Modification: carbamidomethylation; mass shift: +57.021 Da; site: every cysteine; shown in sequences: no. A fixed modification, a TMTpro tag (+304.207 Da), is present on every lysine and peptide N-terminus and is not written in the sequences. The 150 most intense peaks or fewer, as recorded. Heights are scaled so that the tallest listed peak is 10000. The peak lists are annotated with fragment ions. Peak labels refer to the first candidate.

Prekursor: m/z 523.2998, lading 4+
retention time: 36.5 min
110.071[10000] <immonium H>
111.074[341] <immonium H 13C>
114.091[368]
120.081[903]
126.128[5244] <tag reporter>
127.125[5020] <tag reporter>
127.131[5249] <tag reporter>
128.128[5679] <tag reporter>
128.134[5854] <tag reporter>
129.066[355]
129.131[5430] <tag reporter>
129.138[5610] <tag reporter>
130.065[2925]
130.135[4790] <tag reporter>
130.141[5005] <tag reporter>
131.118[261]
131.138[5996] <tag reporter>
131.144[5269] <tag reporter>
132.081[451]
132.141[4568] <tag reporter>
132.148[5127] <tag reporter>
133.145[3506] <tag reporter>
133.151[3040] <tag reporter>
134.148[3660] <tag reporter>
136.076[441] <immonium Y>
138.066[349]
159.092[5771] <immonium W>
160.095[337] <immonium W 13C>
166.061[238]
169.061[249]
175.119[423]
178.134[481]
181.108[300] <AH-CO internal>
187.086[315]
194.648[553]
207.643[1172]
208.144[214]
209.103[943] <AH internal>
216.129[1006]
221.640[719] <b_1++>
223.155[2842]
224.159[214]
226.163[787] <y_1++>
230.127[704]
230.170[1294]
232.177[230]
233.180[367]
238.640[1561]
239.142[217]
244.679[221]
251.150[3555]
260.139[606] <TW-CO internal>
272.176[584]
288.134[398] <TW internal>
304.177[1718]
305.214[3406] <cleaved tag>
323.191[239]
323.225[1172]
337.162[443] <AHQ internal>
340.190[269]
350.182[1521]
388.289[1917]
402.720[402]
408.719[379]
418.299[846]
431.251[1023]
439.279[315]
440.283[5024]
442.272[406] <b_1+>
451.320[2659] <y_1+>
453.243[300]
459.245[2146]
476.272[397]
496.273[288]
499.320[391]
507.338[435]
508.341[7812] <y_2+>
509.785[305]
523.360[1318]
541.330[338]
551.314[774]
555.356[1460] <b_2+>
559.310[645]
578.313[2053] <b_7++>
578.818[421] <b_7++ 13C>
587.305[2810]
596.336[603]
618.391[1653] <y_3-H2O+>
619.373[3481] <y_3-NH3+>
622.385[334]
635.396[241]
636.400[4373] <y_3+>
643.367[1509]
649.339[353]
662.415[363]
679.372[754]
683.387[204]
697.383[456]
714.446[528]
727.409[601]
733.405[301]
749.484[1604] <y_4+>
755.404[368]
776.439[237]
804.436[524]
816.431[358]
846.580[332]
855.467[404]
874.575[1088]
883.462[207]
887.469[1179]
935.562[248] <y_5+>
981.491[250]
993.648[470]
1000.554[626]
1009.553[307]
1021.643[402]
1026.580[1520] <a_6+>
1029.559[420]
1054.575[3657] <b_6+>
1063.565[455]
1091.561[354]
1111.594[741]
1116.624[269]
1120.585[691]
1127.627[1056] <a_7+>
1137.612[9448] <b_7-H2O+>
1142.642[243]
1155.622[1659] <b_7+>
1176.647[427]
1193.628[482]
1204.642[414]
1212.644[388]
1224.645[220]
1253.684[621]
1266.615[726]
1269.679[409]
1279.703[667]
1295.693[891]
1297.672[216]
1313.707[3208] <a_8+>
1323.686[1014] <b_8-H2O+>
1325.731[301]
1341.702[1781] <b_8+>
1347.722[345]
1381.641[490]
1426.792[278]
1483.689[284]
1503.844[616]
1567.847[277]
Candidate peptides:
- HLAHQYTWIQGK, probability 0.99
PTMs: only the fixed ones
Calculated monoisotopic mass: 2089.1718 Da
Error: -0.8 ppm
Protein match: ADP-ribosyl cyclase/cyclic ADP-ribose hydrolase 1 (Cd38, Q64244)
Measured neutral mass: 2089.170 Da

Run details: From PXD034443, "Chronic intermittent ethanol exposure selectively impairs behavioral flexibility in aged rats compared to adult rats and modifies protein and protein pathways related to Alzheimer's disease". The origin of the sample is Rattus norvegicus. Recorded for this sample: material: hippocampus; time: young adult (8 weeks old at start); tmt mix: ethanol gavage and water gavage rats; fraction: 17. Enzymatic digestion was performed using trypsin. Instrument used: Q Exactive HF.